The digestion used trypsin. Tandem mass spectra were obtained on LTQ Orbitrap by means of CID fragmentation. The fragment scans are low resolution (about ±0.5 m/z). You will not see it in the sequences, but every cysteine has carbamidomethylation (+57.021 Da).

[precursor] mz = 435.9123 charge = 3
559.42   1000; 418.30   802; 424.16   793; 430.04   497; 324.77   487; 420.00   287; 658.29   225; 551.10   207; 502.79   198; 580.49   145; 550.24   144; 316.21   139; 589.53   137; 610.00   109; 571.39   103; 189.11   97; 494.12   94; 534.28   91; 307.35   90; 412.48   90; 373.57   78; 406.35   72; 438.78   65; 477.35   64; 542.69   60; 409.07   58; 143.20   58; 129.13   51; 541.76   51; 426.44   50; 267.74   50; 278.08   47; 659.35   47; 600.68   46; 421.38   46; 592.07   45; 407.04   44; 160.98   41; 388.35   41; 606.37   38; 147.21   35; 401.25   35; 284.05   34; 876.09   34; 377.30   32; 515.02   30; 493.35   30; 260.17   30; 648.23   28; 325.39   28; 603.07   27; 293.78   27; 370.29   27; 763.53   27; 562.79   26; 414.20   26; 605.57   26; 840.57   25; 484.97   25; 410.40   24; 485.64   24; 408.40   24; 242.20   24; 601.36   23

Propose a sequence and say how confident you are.
STIKIDNGAKMK, 0.99

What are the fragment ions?
129.13 y1-H2O+, 147.21 y1+, 189.11 b2+, 260.17 y2-H2O+, 278.08 y2+, 324.77 y6++, 438.78 y8++, 477.35 y4+, 494.12 y9-H2O++ or y9-NH3++, 502.79 y9++, 534.28 y5+, 550.24 y10-H2O++, 559.42 y10++, 571.39 b11-H2O++, 580.49 b11++, 610.00 y11++, 648.23 y6+, 658.29 b6+, 659.35 b6+ 13C, 763.53 y7+

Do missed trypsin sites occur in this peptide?
2 in total, after K4 and K10.

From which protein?
Lipoprotein, FMN-binding protein (lp_1070, F9UMN8), residues 175 to 186.